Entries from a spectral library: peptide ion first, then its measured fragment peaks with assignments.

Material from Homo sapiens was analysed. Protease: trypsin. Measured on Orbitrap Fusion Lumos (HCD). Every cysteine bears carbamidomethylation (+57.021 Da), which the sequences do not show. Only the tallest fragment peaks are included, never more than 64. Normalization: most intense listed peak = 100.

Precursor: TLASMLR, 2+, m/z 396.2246
120.081 | 9
136.075 | 2
142.122 | 2
143.118 | 4
156.113 | 1
157.133 | 1 LA-CO internal
158.092 | 2 y1-NH3
169.133 | 2
173.128 | 4
175.119 | 14 y1
178.282 | 2
185.129 | 1 LA internal
187.144 | 95 a2
197.128 | 5 b2-H2O
201.123 | 1
215.139 | 22 b2
217.137 | 1
219.079 | 1 SM internal
233.129 | 1
233.165 | 3
271.176 | 7 y2-NH3
272.106 | 5 ASM-H2O internal
272.135 | 3
288.203 | 2 y2
289.162 | 8 y5²⁺
290.117 | 3 ASM internal
368.192 | 1
375.205 | 1
402.216 | 2 y3-NH3
402.246 | 9
403.200 | 1 LASM internal
419.204 | 1
419.243 | 3 y3
489.248 | 1 y4-NH3
506.275 | 22 y4
549.314 | 11
559.301 | 6 y5-H2O
560.287 | 3 y5-NH3
577.312 | 100 y5
592.346 | 2
690.395 | 7 y6
Estimated confidence: 99%

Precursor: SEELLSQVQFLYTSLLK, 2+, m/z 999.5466
114.448 | 7
120.081 | 8 F immonium
129.102 | 10 y1-H2O
136.076 | 9 Y immonium
139.349 | 7
149.988 | 7
149.997 | 9
150.016 | 17
150.024 | 9
150.033 | 7
173.489 | 6
189.086 | 15 a2
215.139 | 11 EL-CO internal
217.081 | 51 b2
228.133 | 6 QV internal
243.133 | 21 EL internal
246.127 | 13
260.196 | 8 y2
272.172 | 9
293.046 | 7
328.113 | 10 b3-H2O
346.124 | 100 b3
372.176 | 10 EEL internal
375.202 | 7 VQF internal
386.214 | 6
388.165 | 12
431.212 | 16 a4
441.198 | 9 b4-H2O
459.208 | 59 b4
460.311 | 16 y4
527.271 | 6
544.298 | 11 a5
554.282 | 13 b5-H2O
561.359 | 24 y5
572.292 | 17 b5
703.378 | 9
724.422 | 23 y6
837.507 | 19 y7
886.453 | 9 b8
956.032 | 7 y16²⁺
984.576 | 27 y8
1038.665 | 6
1095.610 | 8 y9-NH3
1104.616 | 6
1112.633 | 44 y9
1158.629 | 10
1168.625 | 7
1172.595 | 7
1211.701 | 34 y10
1212.704 | 36 y10 iso1
1322.739 | 6 y11-NH3
1323.737 | 8 y11-NH3 iso1
1339.760 | 21 y11
1340.760 | 24 y11 iso1
1392.736 | 12
1393.729 | 14
1409.784 | 7
1410.762 | 9
1426.793 | 70 y12
1427.796 | 94 y12 iso1
1463.762 | 12
1539.875 | 22 y13
1540.875 | 29 y13 iso1
1653.966 | 10
Estimated confidence: 99%

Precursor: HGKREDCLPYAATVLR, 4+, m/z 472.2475
110.071 | 5 H immonium
126.055 | 3
129.102 | 4
136.076 | 4 Y immonium
141.102 | 14
169.097 | 15
169.133 | 22
175.119 | 8 y1
185.165 | 6
195.113 | 4
197.128 | 23
207.113 | 4
213.160 | 2
233.129 | 3
256.129 | 3
271.177 | 3 y2-NH3
277.177 | 4
284.172 | 2
288.203 | 5 y2
295.140 | 7
313.151 | 7
323.496 | 8
325.703 | 15
355.847 | 13
365.179 | 2 b9³⁺
365.207 | 12
365.709 | 21
374.229 | 31
387.271 | 9 y3
422.756 | 54
424.216 | 2
428.228 | 4
432.224 | 3
442.197 | 3 b7²⁺
463.745 | 6
484.740 | 7
485.283 | 29
488.319 | 21 y4
490.722 | 3
498.738 | 31 b8²⁺
524.784 | 4
533.266 | 3
541.345 | 4 y5-H2O
547.264 | 9 b9²⁺
553.346 | 7
559.356 | 15 y5
612.382 | 6 y6-H2O
614.798 | 8
625.367 | 2
628.795 | 12 b10²⁺
630.393 | 11 y6
632.352 | 9
650.318 | 5
650.398 | 20
664.314 | 9 b11²⁺
689.372 | 12
699.831 | 2 b12²⁺
710.363 | 3
716.428 | 3
729.405 | 8
730.411 | 14
747.451 | 100
776.404 | 48
844.503 | 2
Estimated confidence: 99%

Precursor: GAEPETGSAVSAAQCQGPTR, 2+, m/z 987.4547
115.745 | 7
115.750 | 4
123.233 | 5
123.259 | 4
123.265 | 4
123.333 | 7
131.577 | 4
131.611 | 5
131.692 | 6
140.848 | 4
140.855 | 4
140.899 | 5
140.932 | 6
151.051 | 4
151.066 | 4
151.117 | 4
151.179 | 6
162.444 | 4
162.490 | 5
162.575 | 5
162.585 | 5
175.127 | 5
175.183 | 5
175.227 | 5
175.482 | 6
176.878 | 4
178.285 | 22
189.464 | 4
189.473 | 5
189.627 | 4
189.697 | 5
205.641 | 5
205.689 | 4
224.023 | 4
224.038 | 5
227.103 | 7
255.392 | 5
296.094 | 5
319.801 | 5
328.301 | 6
409.940 | 6
410.099 | 5
430.242 | 5 y4
462.860 | 5
496.108 | 5
680.252 | 7
718.329 | 6 y6
739.392 | 5
846.381 | 8 y7
858.902 | 10 y17²⁺
859.403 | 14 y17²⁺ iso1
913.421 | 7
917.426 | 10 y8
925.425 | 9
943.434 | 100
1075.495 | 26 y10
1174.560 | 11 y11
1245.615 | 6 y12
1246.595 | 10
1332.629 | 7 y13
1333.630 | 8 y13 iso1
1389.657 | 13 y14
1490.714 | 6 y15
1491.705 | 7 y15 iso1
Estimated confidence: 99%

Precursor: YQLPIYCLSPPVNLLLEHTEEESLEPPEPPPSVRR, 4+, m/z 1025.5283
136.075 | 15 Y immonium
181.097 | 14
183.149 | 15
211.144 | 14
246.126 | 4
274.121 | 3 b2-H2O
275.102 | 7 b2-NH3
292.129 | 63 b2
324.101 | 9
361.153 | 5 CLS internal
374.207 | 9 PIY internal
404.742 | 9 y7²⁺
405.213 | 16 b3
437.185 | 4 IYC internal
443.228 | 4
524.217 | 4 YCLS internal
534.238 | 8 PIYC internal
557.805 | 3 y10-NH3²⁺
566.317 | 25 y10²⁺
615.349 | 3 b5
647.322 | 9 PIYCL internal
716.343 | 3
734.354 | 11 PIYCLS internal
808.479 | 8 y7
920.474 | 4
924.473 | 7 y32⁴⁺
924.725 | 25 y32⁴⁺ iso1
924.975 | 26 y32⁴⁺ iso2
952.744 | 5 y33⁴⁺
952.996 | 13 y33⁴⁺ iso1
953.246 | 13 y33⁴⁺ iso2
955.497 | 3 y25³⁺
955.831 | 6 y25³⁺ iso1
974.983 | 4 y17²⁺
987.848 | 46 y26³⁺
988.182 | 100 y26³⁺ iso1
1016.858 | 7 y27³⁺
1017.194 | 18 y27³⁺ iso1
1043.512 | 7 y18²⁺
1108.034 | 6 y19²⁺
1108.233 | 6
1108.546 | 10
1108.898 | 4
1131.627 | 7 y10
1162.586 | 7
1164.575 | 6 y20²⁺
1165.077 | 12 y20²⁺ iso1
1221.119 | 6 y21²⁺
1221.619 | 12 y21²⁺ iso1
1232.299 | 4 y32³⁺
1232.631 | 16
1270.321 | 5
1278.163 | 5
1334.685 | 4 y23²⁺
1335.185 | 9 y23²⁺ iso1
1432.745 | 11 y25²⁺
1481.269 | 33 y26²⁺
1481.771 | 73 y26²⁺ iso1
1524.787 | 14 y27²⁺
1525.285 | 32 y27²⁺ iso1
1581.328 | 6 y28²⁺
1661.843 | 6
1743.372 | 6 b30²⁺
1830.919 | 4
Estimated confidence: 99%

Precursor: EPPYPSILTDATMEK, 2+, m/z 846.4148
110.071 | 4
120.081 | 5
129.102 | 9 y1-H2O
136.075 | 10 Y immonium
147.113 | 4 y1
175.119 | 4
178.281 | 18
181.097 | 14
185.092 | 6 PS internal
199.107 | 23 a2
209.092 | 32 b2-H2O
227.102 | 8 b2
233.128 | 95 PY-CO internal
238.119 | 4
258.108 | 5
261.123 | 14 PY internal
276.155 | 4 y2
278.150 | 6
280.165 | 5 PSI-H2O internal
298.176 | 6 PSI internal
306.145 | 32 b3-H2O
324.155 | 6 b3
402.180 | 5
411.260 | 4 PSIL internal
441.213 | 16
469.208 | 8 b4-H2O
508.240 | 4 y4
526.298 | 19
579.281 | 12 y5
603.307 | 14 y11²⁺
603.808 | 16 y11²⁺ iso1
622.622 | 5
627.334 | 5 PSILTD internal
668.373 | 5
694.304 | 8 y6
716.375 | 12
732.368 | 6
781.893 | 15 y14²⁺
782.393 | 23 y14²⁺ iso1
795.354 | 18 y7
829.460 | 7
831.448 | 10
908.438 | 29 y8
933.435 | 5
993.466 | 5
1007.468 | 13
1021.523 | 12 y9
1029.575 | 6
1041.582 | 10
1052.046 | 5
1059.515 | 4
1063.504 | 5
1064.006 | 9
1108.553 | 11 y10
1152.618 | 4
1158.621 | 5
1187.596 | 7 y11-H2O
1188.597 | 7 y11-H2O iso1
1205.606 | 100 y11
1368.667 | 6 y12
1369.676 | 9 y12 iso1
1448.725 | 4
1465.722 | 19 y13
1466.724 | 24 y13 iso1
Estimated confidence: 99%